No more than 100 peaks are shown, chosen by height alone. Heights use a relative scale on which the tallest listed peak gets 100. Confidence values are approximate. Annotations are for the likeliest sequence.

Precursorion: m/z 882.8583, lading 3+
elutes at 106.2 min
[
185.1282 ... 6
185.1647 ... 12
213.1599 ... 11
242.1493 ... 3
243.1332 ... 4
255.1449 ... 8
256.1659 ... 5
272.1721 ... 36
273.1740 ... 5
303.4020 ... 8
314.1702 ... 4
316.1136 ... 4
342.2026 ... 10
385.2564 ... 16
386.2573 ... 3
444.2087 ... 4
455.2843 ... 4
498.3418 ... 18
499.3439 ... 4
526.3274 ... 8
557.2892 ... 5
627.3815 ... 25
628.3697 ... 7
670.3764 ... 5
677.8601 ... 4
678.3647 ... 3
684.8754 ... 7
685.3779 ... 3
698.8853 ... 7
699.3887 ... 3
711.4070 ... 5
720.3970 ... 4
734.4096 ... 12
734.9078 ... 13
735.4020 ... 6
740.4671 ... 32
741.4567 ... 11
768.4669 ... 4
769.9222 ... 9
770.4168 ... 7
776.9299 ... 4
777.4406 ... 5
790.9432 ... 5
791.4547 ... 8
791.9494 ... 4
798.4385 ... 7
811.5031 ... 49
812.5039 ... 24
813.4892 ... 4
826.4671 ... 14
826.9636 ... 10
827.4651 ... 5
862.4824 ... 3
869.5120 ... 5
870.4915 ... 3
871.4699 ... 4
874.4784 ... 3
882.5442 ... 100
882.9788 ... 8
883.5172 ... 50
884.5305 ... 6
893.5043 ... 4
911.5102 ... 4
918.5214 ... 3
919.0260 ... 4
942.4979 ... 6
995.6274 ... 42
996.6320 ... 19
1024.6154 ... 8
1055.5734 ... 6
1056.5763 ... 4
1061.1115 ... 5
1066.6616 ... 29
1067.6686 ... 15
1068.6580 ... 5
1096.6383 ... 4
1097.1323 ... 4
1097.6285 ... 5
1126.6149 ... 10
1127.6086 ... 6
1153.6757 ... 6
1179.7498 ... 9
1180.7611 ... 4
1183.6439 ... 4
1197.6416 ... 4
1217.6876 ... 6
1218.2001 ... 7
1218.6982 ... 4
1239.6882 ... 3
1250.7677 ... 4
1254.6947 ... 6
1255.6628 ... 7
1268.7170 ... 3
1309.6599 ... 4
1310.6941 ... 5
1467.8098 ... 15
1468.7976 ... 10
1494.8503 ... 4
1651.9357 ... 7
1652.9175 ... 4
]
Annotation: y2 +PR at 272.17 | y3 +L at 385.26 | y4 +L at 498.34 | y5 +E at 627.38 | y6 +L at 740.47 | y7 +A at 811.50 | y9 +IA at 995.63 | y10 +A at 1066.66 | y11 +L at 1179.75 | y12 +A at 1250.77 | y14 +DE at 1494.85 | y20(2+) at 1061.11 | y21(2+) +A at 1096.64 | y23(2+) +EL at 1217.69 | b2 +LV at 213.16 | b3 +E at 342.20 | b4 +L at 455.28 | b5 +A at 526.33 | b7 +GQ at 711.41 | b8 +S at 798.44 | b9 +L at 911.51 | b10 +L at 1024.62 | b13(2+) +KDE at 698.89 | b14 +A at 1467.81 | b14(2+) at 734.41 | b15(2+) +L at 790.94 | b16 +A at 1651.94 | b16(2+) at 826.47 | b18(2+) +IA at 918.52 | y2-NH3 at 255.14 | b9-H2O at 893.50 | a2 at 185.16 | int(LA) at 185.13 | int(LAG) at 242.15 | int(EL) at 243.13 | int(ALA) at 256.17 | int(ELA) at 314.17 | int(DEA) at 316.11 | int(KDEA) at 444.21 | y2 iso1 at 273.17 | y3 iso1 at 386.26 | y4 iso1 at 499.34 | b13(2+) iso1 at 699.39 | b14(2+) iso1 at 734.91 | y7 iso1 at 812.50 | b16(2+) iso1 at 826.96 | b16(2+) iso2 at 827.47 | b18(2+) iso1 at 919.03 | y9 iso1 at 996.63 | y10 iso1 at 1067.67 | y21(2+) iso1 at 1097.13 | y21(2+) iso2 at 1097.63 | y11 iso1 at 1180.76
Interpretation: LVELAGQSLLKDEALAIAALELLPR (99%)
Modifications: none
Chemical formula: C120H208N30O36
Theoretical neutral mass: 2645.5368 Da
Mass error: +6.2 ppm
Source protein: Melanoma antigen preferentially expressed in tumors (PRAME, P78395)
Residues: 26-50
Species: Homo sapiens
Neutral mass: 2645.553 Da
Order taken from the database: L1-V2, G6-Q7, D12-E13, I17-A18, P24-R25

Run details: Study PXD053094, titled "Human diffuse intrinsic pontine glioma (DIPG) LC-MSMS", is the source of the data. Sample: Homo sapiens. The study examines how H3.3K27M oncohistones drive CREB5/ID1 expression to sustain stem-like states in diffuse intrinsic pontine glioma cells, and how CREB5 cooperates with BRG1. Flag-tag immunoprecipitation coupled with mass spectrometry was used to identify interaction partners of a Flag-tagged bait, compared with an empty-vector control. Whole-cell lysates of DIPG cells immunoprecipitated with anti-Flag affinity gel, eluates run on SDS-PAGE, Coomassie-stained bands excised, in-gel digested and analysed by LC-MS/MS on a Q Exactive HF; database search against human UniProt at 1% FDR. The sample: material: anti-Flag immunoprecipitate from whole-cell lysate; extract: Flag affinity pull-down, SDS-PAGE gel bands. Digested with trypsin. Fragmentation by HCD; spectra measured on Q Exactive HF.